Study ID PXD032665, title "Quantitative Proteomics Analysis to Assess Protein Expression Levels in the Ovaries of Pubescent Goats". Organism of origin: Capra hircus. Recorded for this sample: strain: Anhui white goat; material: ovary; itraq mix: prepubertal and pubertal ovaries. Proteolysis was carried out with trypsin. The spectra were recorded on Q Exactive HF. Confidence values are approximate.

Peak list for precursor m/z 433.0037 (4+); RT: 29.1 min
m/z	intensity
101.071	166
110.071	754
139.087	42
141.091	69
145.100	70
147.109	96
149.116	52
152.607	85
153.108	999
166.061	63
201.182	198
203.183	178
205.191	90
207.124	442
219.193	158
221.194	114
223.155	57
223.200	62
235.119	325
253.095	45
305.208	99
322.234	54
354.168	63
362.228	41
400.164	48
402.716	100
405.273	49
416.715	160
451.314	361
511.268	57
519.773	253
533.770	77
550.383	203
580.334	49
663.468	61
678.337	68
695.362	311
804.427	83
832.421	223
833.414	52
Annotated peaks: 101.07: immonium Q, 110.07: immonium H, 305.21: intact tag, 405.27: a1, 416.72: b4^2+, 451.31: y1, 533.77: b6^2+, 550.38: y2, 580.33: b2, 663.47: y3, 678.34: b3-NH3, 695.36: b3, 804.43: a4, 832.42: b4
Sequences that fit:
- (itraq8)-QFDHPHIVK(itraq8) (confidence 0.99)
Modifications: an iTRAQ 8-plex tag on the N-terminus and an iTRAQ 8-plex tag on K9; Elemental formula: C66[13C]14H125N21[15N]2O19; Calculated monoisotopic mass: 1727.9932 Da; Matched intensity: 41%; Bonds covered: 6 of 8; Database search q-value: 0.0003; Residues whose order the peaks leave open: Q1-F2, P5-H6